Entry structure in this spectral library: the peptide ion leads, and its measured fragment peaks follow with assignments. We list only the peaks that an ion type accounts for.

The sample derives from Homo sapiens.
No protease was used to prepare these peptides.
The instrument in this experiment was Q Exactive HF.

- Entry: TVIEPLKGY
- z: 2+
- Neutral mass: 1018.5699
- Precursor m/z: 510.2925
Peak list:
72.082; 5.4 imm(V)
74.061; 4.4 a1+
84.082; 4.6 imm(K-NH3)
86.097; 29.5 imm(L/I)
173.129; 100.0 a2+
182.082; 2.5 y1+
183.150; 2.9 internal PL-CO
201.124; 49.8 b2+
211.145; 7.6 internal PL
215.140; 12.4 internal IE-CO
239.103; 2.0 y2+
242.187; 5.2 internal LK
243.135; 16.2 internal IE
314.208; 3.5 b3+
339.240; 20.4 internal PLK
340.189; 2.8 internal IEP
367.198; 20.9 y3+
453.272; 2.9 internal IEPL
480.280; 3.4 y4+
577.336; 66.1 y5+
688.368; 10.1 y6-H2O+
706.379; 9.7 y6+
819.462; 14.2 y7+
$$$$
Chance of being right: 99%